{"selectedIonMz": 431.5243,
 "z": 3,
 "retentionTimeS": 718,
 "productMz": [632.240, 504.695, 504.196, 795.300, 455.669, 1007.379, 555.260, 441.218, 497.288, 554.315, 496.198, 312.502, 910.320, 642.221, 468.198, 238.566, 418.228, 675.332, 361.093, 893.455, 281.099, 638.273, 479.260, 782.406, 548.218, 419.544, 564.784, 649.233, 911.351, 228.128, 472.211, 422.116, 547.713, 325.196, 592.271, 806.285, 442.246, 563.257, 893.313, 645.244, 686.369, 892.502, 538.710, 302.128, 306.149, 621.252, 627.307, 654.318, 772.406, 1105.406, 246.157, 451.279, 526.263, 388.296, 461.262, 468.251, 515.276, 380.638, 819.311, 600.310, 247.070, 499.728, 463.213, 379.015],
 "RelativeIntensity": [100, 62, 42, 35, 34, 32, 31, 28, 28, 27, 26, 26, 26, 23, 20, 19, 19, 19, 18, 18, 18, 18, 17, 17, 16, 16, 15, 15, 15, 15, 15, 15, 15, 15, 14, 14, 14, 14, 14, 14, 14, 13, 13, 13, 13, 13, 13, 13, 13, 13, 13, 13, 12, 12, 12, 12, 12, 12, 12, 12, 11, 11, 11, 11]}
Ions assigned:
m/z 472.21: y3
m/z 632.24: y4
m/z 795.30: y5
m/z 910.32: y6
m/z 455.67: y6^2
m/z 1007.38: y7
m/z 504.20: y7^2
m/z 547.71: y8^2
m/z 893.31: y6-NH3
m/z 538.71: y8-H2O^2
m/z 548.22: y8^2 isotope
ID: VVSPDYC(cam)HC(cam)R - 0.99
Formula: C53H81N17O17S2 | Precursor mass error: +5.6 ppm | Bond coverage: 6 of 9

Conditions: Sampled organism(s): Adineta vaga. Proteolytic enzyme: trypsin. The instrument in this experiment was timsTOF Pro.